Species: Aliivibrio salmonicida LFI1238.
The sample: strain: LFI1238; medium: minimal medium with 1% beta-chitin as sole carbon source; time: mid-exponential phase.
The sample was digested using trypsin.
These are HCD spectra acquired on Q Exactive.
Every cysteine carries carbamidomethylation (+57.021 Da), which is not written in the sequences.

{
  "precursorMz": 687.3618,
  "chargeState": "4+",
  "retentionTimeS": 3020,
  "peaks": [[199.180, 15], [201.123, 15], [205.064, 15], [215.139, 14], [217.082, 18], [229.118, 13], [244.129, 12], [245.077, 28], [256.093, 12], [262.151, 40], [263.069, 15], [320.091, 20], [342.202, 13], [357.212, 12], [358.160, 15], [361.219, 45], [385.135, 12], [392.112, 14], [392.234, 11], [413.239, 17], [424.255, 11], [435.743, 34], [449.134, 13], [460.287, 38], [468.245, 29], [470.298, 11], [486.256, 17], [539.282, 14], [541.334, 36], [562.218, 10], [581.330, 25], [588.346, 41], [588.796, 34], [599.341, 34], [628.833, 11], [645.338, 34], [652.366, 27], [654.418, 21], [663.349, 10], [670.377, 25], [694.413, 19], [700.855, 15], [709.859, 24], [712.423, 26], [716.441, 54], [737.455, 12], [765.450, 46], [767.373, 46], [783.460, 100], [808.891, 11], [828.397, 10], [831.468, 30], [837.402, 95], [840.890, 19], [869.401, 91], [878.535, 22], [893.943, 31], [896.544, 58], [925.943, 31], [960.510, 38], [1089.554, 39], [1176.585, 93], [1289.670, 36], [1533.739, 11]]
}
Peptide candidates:
1. ELKDIIAILGM[Oxidation]DELSEEDKQVVSR 99%
Chemical formula: C117H200N30O43S
Precursor mass error: +2.7 ppm
Bonds covered: 19 of 23
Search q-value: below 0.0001
Order taken from the database: E1-D4, S23-R24
Interpreted peaks: 262.15 [y2]; 361.22 [y3]; 460.29 [y4]; 588.35 [y5]; 716.44 [y6]; 831.47 [y7]; 960.51 [y8]; 1089.55 [y9]; 1176.59 [y10]; 588.80 [y10 2+]; 1289.67 [y11]; 645.34 [y11 2+]; 709.86 [y12 2+]; 1533.74 [y13]; 767.37 [y13 2+]; 840.89 [y14 2+]; 869.40 [y15 2+]; 925.94 [y16 2+]; 486.26 [b4]; 599.34 [b5]; 712.42 [b6]; 783.46 [b7]; 392.23 [b7 2+]; 896.54 [b8]; 700.86 [y12-H2O 2+]; 808.89 [y14-CH4SO 2+]; 837.40 [y15-CH4SO 2+]; 893.94 [y16-CH4SO 2+]; 468.25 [b4-H2O]; 581.33 [b5-H2O]; 694.41 [b6-H2O]; 765.45 [b7-H2O]; 878.54 [b8-H2O]; 215.14 [a2]; 201.12 [internal-LS]; 205.06 [internal-GM[Oxidation]]; 217.08 [internal-SE]; 229.12 [internal-DI]; 244.13 [internal-KD]; 245.08 [internal-DE]; 263.07 [internal-M[Oxidation]D]; 320.09 [internal-GM[Oxidation]D]; 342.20 [internal-DII]; 357.21 [internal-LKD]; 358.16 [internal-DEL]; 392.11 [internal-M[Oxidation]DE]; 413.24 [internal-DIIA]; 449.13 [internal-GM[Oxidation]DE]; 470.30 [internal-LKDI]